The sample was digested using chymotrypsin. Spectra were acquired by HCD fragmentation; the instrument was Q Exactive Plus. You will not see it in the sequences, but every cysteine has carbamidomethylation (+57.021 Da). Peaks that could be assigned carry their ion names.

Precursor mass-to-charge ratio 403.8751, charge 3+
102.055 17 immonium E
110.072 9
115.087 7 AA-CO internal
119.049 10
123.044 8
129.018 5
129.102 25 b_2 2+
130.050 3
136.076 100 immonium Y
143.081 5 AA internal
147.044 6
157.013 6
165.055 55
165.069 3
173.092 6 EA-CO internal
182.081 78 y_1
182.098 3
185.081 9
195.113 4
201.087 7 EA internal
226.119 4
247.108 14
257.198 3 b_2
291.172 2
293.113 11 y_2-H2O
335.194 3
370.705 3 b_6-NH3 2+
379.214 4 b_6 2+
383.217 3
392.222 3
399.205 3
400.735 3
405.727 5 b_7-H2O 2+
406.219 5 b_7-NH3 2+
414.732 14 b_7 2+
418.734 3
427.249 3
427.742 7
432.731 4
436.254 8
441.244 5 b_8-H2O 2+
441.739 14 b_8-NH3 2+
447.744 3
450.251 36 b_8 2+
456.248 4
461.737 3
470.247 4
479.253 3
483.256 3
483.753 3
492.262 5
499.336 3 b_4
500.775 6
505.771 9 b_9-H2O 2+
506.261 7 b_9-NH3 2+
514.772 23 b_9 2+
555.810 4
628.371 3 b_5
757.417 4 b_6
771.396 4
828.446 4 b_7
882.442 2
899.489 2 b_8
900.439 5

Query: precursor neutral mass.
1208.603 Da, which is the difference m/z − 1.00728 multiplied by 3.

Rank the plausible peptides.
KKNKEEAAEY (prob. 99%)

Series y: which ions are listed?
y1.

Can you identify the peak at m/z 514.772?
Assignment for m/z 514.772: b_9 2+, i.e. the first 9 residues (KKNKEEAAE), charge 2+.

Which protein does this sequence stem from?
Small ribosomal subunit protein eS6 (RPS6, P62753), residues 200 to 209.